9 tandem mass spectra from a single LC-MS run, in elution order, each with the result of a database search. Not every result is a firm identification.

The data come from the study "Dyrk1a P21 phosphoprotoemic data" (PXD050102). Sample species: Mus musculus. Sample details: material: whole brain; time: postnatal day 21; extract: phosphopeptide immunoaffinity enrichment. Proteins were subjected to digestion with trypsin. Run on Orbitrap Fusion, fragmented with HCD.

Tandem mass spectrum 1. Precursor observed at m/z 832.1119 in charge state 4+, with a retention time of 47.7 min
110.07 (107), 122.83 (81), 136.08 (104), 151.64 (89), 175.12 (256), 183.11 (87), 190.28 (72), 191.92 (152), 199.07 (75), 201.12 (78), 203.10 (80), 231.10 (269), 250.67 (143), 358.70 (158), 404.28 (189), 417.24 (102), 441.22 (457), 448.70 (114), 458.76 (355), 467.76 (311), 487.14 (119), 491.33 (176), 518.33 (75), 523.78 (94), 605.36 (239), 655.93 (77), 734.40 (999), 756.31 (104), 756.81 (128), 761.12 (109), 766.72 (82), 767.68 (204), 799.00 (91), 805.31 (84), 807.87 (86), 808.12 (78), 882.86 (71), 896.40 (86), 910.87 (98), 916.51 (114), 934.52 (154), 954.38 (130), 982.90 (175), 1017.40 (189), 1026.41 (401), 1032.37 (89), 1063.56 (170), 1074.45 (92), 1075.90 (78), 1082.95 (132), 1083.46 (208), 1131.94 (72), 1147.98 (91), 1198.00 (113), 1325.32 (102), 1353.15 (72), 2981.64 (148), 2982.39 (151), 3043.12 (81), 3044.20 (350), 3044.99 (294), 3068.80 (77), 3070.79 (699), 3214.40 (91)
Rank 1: [TMTpro]-VGGSEVTELSGSGHDSSYYDDRS[Phospho]DHER
Confidence in the match: 0.95
Ions assigned: [(734.40, "b5"), (441.22, "y3"), (1026.41, "y18-H3PO4^2"), (231.10, "internal TE"), (175.12, "y1"), (605.36, "b4"), (1083.46, "y19-H3PO4^2 M+1"), (404.28, "b1"), (982.90, "y17-H3PO4^2"), (1063.56, "b8"), (934.52, "b7"), (1082.95, "y19-H3PO4^2"), (954.38, "y16-H3PO4^2"), (756.81, "y12-H3PO4^2 M+1"), (916.51, "b7-H2O"), (448.70, "y7-H3PO4^2"), (1198.00, "y21-H3PO4^2"), (110.07, "imm. H"), (756.31, "y12-H3PO4^2"), (136.08, "imm. Y"), (910.87, "y15-H3PO4^2"), (183.11, "internal VT-H2O"), (896.40, "y7-H3PO4"), (203.10, "internal TE-CO"), (201.12, "internal VT"), (518.33, "b3"), (1131.94, "y19^2")]

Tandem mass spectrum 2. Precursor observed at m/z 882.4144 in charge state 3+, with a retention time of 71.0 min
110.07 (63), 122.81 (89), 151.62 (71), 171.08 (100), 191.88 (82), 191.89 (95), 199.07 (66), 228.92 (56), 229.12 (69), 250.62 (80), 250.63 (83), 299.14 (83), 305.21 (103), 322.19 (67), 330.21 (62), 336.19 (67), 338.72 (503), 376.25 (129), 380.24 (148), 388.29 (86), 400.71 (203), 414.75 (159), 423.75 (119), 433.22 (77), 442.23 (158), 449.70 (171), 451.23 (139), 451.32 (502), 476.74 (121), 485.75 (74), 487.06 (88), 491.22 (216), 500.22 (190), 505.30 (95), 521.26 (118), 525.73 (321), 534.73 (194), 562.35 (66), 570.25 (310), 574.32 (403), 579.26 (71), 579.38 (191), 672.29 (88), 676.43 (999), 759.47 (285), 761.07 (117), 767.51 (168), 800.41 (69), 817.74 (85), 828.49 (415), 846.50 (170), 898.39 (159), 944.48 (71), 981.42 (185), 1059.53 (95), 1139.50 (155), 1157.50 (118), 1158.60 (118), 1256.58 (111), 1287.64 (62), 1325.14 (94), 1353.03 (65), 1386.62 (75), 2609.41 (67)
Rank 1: [TMTpro]-AES[Phospho]PETSAVESTQST[Phospho]PQK[TMTpro]
Confidence in the match: 0.98
Ions assigned: [(676.43, "y3"), (338.72, "y3^2"), (451.32, "y1"), (574.32, "b3-H3PO4"), (759.47, "y4-H3PO4"), (579.38, "y2"), (981.42, "b6-H2O"), (846.50, "y5-H3PO4"), (898.39, "b5"), (1139.50, "b8-H2O"), (380.24, "y4-H3PO4^2"), (376.25, "b1"), (423.75, "y5-H3PO4^2"), (1157.50, "b8"), (1158.60, "b9-H3PO4"), (1256.58, "b9"), (305.21, "tag ion"), (505.30, "b2"), (1059.53, "b8-H3PO4"), (672.29, "b3"), (944.48, "y5"), (229.12, "internal VE"), (800.41, "b5-H3PO4"), (562.35, "y2-NH3"), (330.21, "y3-NH3^2"), (1287.64, "b10-H3PO4")]

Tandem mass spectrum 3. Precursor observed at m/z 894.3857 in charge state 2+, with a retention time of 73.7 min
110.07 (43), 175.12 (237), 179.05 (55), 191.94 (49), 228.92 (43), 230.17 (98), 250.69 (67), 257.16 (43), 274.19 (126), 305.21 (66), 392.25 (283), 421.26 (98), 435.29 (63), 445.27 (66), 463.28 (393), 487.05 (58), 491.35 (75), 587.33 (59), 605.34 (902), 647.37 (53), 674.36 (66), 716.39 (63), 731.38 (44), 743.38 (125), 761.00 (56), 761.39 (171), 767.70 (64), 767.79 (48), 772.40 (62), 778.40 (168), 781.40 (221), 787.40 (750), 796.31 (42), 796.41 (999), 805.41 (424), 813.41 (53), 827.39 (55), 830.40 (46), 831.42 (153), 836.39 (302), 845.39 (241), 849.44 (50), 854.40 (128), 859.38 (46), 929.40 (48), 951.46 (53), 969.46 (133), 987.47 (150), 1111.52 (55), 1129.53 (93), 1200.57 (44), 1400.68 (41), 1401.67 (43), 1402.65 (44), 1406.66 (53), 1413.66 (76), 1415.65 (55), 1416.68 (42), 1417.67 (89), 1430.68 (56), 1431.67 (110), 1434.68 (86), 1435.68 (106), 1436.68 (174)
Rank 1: [TMTpro]-SAPSS[Phospho]DSS[Phospho]PSFVR
Confidence in the match: 0.90
Ions assigned: [(605.34, "y5"), (463.28, "b2"), (392.25, "b1"), (845.39, "p-H3PO4^2"), (175.12, "y1"), (761.39, "y7-H3PO4"), (831.42, "b6-H3PO4"), (274.19, "y2"), (421.26, "y3"), (674.36, "y6-H3PO4"), (305.21, "tag ion"), (445.27, "b2-H2O"), (435.29, "a2"), (716.39, "b5-H3PO4"), (587.33, "y5-H2O"), (647.37, "b4"), (929.40, "b6"), (859.38, "y7"), (257.16, "y2-NH3")]

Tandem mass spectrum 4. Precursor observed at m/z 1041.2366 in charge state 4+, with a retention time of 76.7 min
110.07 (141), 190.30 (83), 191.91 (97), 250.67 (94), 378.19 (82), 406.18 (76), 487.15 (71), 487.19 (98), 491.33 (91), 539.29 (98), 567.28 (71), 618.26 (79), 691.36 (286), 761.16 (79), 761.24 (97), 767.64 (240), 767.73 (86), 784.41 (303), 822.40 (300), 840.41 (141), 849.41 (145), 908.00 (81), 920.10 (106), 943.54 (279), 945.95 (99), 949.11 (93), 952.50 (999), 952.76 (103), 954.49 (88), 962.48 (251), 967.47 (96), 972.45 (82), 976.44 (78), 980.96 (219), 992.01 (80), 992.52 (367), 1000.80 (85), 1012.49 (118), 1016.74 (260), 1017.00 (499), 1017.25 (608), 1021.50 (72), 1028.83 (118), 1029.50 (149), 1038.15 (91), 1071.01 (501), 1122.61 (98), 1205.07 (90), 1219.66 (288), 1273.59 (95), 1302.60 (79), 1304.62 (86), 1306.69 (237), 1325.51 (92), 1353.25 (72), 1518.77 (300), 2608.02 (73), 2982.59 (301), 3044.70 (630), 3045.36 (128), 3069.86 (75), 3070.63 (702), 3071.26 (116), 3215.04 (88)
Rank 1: [TMTpro]-AAEDMPEAEQDLERAPT[Phospho]PGGGHPDSPGLPAPAGQQQR
Confidence in the match: 0.90
Ions assigned: [(952.50, "y9"), (1017.25, "p-H3PO4^4 M+2"), (1071.01, "b17-H3PO4^2"), (1017.00, "p-H3PO4^4 M+1"), (784.41, "y7"), (1518.77, "y15"), (822.40, "b5"), (1219.66, "y12"), (691.36, "b4"), (1016.74, "p-H3PO4^4"), (962.48, "y20^2"), (1306.69, "y13"), (980.96, "b15^2"), (1029.50, "b16^2"), (110.07, "imm. H"), (952.76, "b24^3"), (1122.61, "y11"), (1273.59, "b22-H3PO4^2"), (1205.07, "b21-H3PO4^2"), (972.45, "b15-NH3^2"), (406.18, "internal PGGGH"), (567.28, "internal PDSPGL")]

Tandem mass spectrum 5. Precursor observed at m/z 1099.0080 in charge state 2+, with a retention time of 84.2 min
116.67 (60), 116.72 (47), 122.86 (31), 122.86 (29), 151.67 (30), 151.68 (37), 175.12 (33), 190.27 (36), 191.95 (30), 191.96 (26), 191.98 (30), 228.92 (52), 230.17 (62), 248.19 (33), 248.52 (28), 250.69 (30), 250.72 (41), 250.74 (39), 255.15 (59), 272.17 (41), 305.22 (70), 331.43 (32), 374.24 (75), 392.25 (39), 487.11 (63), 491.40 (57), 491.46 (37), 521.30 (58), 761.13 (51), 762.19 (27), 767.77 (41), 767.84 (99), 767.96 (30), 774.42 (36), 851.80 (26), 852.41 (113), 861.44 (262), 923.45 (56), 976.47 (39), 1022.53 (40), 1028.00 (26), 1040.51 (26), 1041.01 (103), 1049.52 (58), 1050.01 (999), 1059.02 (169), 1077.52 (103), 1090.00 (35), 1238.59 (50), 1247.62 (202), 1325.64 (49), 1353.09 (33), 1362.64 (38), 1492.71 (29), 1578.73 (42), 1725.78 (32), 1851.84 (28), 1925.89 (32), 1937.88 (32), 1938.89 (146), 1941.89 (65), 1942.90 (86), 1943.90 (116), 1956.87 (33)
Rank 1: [TMTpro]-S[Phospho]FSEDAVTDSSGSGTLPR
Confidence in the match: 0.98
Ions assigned: [(1050.01, "p-H3PO4^2"), (861.44, "y9"), (1247.62, "y13"), (852.41, "b5-H3PO4"), (1077.52, "y11"), (305.22, "tag ion"), (255.15, "y2-NH3"), (521.30, "b2-H3PO4"), (923.45, "b6-H3PO4"), (1238.59, "b9-H3PO4"), (1578.73, "y16"), (272.17, "y2"), (976.47, "y10"), (1362.64, "y14"), (774.42, "y8"), (1090.00, "p-H2O^2"), (175.12, "y1"), (1725.78, "y17")]

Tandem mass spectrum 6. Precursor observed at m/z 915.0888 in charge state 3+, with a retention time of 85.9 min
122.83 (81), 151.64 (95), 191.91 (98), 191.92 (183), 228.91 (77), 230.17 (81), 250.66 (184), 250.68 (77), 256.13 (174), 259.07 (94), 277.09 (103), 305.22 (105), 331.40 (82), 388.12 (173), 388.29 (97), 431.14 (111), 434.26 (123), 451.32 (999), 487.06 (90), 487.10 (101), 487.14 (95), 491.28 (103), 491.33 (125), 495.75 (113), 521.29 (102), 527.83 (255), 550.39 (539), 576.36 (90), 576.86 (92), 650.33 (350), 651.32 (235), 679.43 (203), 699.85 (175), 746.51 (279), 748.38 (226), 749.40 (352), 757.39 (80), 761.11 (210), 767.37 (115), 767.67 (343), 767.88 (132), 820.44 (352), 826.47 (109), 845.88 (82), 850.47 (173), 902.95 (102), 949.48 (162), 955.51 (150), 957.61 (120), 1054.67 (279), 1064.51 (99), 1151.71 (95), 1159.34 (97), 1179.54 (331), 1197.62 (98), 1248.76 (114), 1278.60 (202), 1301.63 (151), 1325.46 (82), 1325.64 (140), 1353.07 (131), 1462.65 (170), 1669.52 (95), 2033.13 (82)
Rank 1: [TMTpro]-ETDVAEDDVDS[Phospho]VEEM[Oxidation]EVK[TMTpro]
Confidence in the match: 0.99
Ions assigned: [(451.32, "y1"), (550.39, "y2"), (749.40, "b4"), (820.44, "b5"), (650.33, "b3"), (1179.54, "b8"), (679.43, "y3"), (1278.60, "b9"), (1462.65, "b11-H3PO4"), (949.48, "b6"), (955.51, "y5"), (434.26, "b1"), (431.14, "internal AEDD"), (826.47, "y4"), (305.22, "tag ion"), (1064.51, "b7")]

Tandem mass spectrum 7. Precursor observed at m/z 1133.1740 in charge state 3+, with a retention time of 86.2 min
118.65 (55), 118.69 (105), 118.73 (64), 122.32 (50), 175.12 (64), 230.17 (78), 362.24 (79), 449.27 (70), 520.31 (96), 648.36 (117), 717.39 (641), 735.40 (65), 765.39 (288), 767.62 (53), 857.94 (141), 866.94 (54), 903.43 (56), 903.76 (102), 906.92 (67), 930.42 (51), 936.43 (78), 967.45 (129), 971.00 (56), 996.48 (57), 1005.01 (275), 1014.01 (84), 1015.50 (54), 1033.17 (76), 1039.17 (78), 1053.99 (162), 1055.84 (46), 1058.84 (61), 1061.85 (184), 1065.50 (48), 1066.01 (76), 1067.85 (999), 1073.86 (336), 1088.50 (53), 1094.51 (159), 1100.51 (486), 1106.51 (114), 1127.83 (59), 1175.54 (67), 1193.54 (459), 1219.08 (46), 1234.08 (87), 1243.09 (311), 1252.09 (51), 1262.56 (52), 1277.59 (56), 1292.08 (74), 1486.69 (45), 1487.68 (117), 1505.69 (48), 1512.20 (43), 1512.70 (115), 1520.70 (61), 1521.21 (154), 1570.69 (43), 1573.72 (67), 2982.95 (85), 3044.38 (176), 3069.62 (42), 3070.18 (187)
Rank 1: [TMTpro]-GSAQS[Phospho]PQETGEISRPQS[Phospho]PESDRDIFGAS
Confidence in the match: 0.90
Ions assigned: [(717.39, "b5-H3PO4"), (1100.51, "p-H3PO4^3"), (1193.54, "y11"), (1243.09, "y23-H3PO4^2"), (765.39, "y7"), (1053.99, "b17-H3PO4^2"), (857.94, "b14-H3PO4^2"), (967.45, "y9"), (1487.68, "y14-H3PO4"), (648.36, "b4"), (520.31, "b3"), (362.24, "b1"), (1066.01, "y20-H3PO4^2"), (1292.08, "y23^2"), (449.27, "b2"), (906.92, "b14^2"), (1175.54, "y11-H2O"), (1262.56, "y12-H3PO4")]

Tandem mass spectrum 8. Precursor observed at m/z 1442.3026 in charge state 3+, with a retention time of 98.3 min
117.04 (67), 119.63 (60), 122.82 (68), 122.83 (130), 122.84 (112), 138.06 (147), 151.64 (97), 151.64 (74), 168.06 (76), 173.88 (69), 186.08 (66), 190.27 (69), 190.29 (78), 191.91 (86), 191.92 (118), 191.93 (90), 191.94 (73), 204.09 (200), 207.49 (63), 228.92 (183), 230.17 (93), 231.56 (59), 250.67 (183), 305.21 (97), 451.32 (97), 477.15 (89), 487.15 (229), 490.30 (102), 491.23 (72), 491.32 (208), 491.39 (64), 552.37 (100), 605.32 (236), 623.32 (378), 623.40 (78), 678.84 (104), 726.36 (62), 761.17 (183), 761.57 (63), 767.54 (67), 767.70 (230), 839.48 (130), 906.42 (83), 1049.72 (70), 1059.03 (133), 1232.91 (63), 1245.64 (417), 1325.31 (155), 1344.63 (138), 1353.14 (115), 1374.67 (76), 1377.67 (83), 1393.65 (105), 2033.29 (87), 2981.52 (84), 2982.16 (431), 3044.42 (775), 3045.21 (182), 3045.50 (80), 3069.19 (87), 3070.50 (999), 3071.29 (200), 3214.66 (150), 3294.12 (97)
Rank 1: [TMTpro]-GQNGEDLS[Phospho]TGGAS[Phospho]PSAEGEPMSESLVQPGHDSEATK[TMTpro]
Confidence in the match: 0.30
Alternatives: [TMTpro]-GQNGEDLST[Phospho]GGAS[Phospho]PSAEGEPMSESLVQPGHDSEATK[TMTpro], probability 0.10; [TMTpro]-GQNGEDLSTGGAS[Phospho]PS[Phospho]AEGEPMSESLVQPGHDSEATK[TMTpro], probability 0.05; [TMTpro]-GQNGEDLS[Phospho]TGGASPS[Phospho]AEGEPMSESLVQPGHDSEATK[TMTpro], probability 0.05; another sequence or form, probability 0.50
Ions assigned (first sequence): [(1245.64, "y9"), (623.32, "y9^2"), (1059.03, "y17^2"), (839.48, "y5"), (678.84, "y10-NH3^2"), (490.30, "b2"), (552.37, "y2"), (305.21, "tag ion"), (451.32, "y1"), (623.40, "y3")]

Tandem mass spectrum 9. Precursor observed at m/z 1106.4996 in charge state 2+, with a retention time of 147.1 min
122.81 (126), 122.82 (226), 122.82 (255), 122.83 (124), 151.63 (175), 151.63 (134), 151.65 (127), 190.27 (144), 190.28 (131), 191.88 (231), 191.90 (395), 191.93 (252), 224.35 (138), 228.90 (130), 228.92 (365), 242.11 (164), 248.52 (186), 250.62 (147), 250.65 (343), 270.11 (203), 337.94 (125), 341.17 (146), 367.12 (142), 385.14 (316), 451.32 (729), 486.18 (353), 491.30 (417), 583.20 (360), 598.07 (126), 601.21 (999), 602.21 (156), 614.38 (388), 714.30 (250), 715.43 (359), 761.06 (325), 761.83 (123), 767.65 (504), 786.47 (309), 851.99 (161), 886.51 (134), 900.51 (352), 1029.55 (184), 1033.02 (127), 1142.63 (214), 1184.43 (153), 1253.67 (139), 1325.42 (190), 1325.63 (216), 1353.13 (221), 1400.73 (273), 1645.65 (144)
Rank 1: [Acetyl]-GS[Phospho]TDTDIEELENATYK[TMTpro]
Confidence in the match: 0.55
Alternatives: [Acetyl]-GST[Phospho]DTDIEELENATYK[TMTpro], probability 0.35; [Acetyl]-GSTDT[Phospho]DIEELENATYK[TMTpro], probability 0.10
Ions assigned (first sequence): [(601.21, "b6-H3PO4"), (451.32, "y1"), (614.38, "y2"), (715.43, "y3"), (486.18, "b5-H3PO4"), (900.51, "y5"), (385.14, "b4-H3PO4"), (786.47, "y4"), (1400.73, "y9"), (714.30, "b7-H3PO4"), (1142.63, "y7"), (270.11, "b3-H3PO4"), (1029.55, "y6"), (1253.67, "y8-H2O")]